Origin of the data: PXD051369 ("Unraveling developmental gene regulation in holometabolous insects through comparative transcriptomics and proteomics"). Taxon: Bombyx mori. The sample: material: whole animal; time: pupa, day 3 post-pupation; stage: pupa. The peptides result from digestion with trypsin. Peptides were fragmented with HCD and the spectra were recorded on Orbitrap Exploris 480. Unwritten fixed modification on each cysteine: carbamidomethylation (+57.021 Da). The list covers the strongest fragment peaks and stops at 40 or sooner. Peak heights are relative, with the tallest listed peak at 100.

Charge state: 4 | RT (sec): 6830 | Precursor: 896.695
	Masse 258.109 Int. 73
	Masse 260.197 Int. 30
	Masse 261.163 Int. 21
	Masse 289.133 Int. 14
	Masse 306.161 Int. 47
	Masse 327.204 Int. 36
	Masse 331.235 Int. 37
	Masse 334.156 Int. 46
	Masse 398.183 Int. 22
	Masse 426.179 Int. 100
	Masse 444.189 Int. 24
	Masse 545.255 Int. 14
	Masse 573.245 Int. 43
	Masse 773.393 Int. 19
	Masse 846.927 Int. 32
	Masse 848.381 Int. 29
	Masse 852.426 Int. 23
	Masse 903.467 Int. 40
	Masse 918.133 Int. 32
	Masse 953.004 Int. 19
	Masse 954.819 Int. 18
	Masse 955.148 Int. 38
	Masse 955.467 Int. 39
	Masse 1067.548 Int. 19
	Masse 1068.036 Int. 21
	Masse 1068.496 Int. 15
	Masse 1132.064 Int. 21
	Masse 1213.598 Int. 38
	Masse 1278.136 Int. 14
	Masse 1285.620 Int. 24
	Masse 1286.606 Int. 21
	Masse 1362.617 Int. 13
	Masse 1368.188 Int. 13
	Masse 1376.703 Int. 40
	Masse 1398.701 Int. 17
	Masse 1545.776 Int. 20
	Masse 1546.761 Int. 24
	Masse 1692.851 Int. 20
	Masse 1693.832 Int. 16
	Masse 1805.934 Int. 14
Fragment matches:
260.197 → y2+
331.235 → y3+
852.426 → y7+
1285.620 → y10+
1398.701 → y11+
1545.776 → y12+
773.393 → y12++
1692.851 → y13+
846.927 → y13++
1805.934 → y14+
903.467 → y14++
953.004 → y15++
1067.548 → y17++
1132.064 → y18++
1213.598 → y19++
1376.703 → y22++
918.133 → y22+++
258.109 → b2+
444.189 → b3+
1368.188 → y22-NH3++
426.179 → b3-H2O+
573.245 → b4-H2O+
1546.761 → b12-H2O+
261.163 → FL internal
306.161 → WF-CO internal
327.204 → PTK internal
334.156 → WF internal
Likeliest peptide: EQWFLQPTKYENDVLFFIYNREYNDALK
Certainty: 99%
Molecular formula: C169H239N39O48
Share of listed intensity explained: 76%
Cleavages seen: 15 of 27
Protein: Low molecular mass lipoprotein 4 (LP4, Q00801)
Residues: 202-229
Precursor neutral mass: 3582.751 Da
Order not shown by the fragments: E1-Q2, F4-Q6, P7-K9, N12-D13, Y19-R21, E22-D25, L27-K28